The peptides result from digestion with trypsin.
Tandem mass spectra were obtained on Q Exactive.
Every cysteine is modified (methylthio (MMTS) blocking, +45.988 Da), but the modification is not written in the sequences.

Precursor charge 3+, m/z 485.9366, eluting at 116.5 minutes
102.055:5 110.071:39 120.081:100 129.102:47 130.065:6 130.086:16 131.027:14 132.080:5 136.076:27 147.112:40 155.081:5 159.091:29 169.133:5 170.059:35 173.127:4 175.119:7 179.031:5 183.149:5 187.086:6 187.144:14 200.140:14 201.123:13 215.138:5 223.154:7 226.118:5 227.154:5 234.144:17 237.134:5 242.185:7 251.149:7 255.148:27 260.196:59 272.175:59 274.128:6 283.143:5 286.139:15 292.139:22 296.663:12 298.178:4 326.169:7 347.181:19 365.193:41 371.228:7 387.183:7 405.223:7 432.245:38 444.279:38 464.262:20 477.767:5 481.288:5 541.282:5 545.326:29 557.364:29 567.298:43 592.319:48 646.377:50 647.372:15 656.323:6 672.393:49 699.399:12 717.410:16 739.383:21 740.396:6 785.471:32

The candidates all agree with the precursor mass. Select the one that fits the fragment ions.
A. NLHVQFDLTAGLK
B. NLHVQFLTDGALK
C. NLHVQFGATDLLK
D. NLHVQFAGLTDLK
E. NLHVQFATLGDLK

E, NLHVQFATLGDLK.

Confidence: almost certain
Peak assignments:
110.071	H immonium
120.081	F immonium
129.102	y(1)-H2O+
130.086	y(1)-NH3+
147.112	y(1)+
187.144	TL-CO internal
200.140	a(2)+
215.138	TL internal
223.154	LH-CO internal
237.134	HV internal
242.185	y(2)-H2O+
251.149	LH internal
260.196	y(2)+
286.139	LGD internal
296.663	b(5)++
347.181	b(3)-H2O+
365.193	b(3)+
432.245	y(4)+
464.262	b(4)+
545.326	y(5)+
592.319	b(5)+
646.377	y(6)+
699.399	y(7)-H2O+
717.410	y(7)+
739.383	b(6)+